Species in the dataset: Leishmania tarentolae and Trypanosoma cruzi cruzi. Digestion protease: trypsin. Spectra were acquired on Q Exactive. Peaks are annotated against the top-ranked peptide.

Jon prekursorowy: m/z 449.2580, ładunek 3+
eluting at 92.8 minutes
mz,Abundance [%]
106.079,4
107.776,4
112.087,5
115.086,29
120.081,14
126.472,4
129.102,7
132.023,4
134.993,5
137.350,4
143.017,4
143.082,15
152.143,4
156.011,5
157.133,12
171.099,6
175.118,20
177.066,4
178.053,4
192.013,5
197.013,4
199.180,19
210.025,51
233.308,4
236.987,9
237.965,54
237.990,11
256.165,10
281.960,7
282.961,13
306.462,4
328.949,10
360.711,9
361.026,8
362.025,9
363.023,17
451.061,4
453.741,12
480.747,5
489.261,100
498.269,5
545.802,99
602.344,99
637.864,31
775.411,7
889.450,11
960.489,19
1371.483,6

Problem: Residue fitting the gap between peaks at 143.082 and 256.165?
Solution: The spacing of 113.083 matches leucine or isoleucine (L/I), whose residue mass is 113.084.

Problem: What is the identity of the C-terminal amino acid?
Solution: R, arginine.

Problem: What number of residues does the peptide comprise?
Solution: Residues: 12.

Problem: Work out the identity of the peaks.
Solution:
175.118 → y1 +R
360.711 → y5 2+
453.741 → y7 2+ +GE
489.261 → y8 2+ +A
545.802 → y9 2+ +I
602.344 → y10 2+ +L
637.864 → y11 2+ +A
143.082 → b2 +AA
256.165 → b3 +L
889.450 → y7-NH3
960.489 → y8-NH3
480.747 → y8-NH3 2+
115.086 → a2
112.087 → Imm-R-NH3
120.081 → Imm-F

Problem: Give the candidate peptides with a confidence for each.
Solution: AALIAGERELFR (0.99)

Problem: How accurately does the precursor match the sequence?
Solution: Compared with the calculated m/z (449.2577), the error amounts to +0.6 ppm.

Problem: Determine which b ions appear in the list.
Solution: b2 and b3.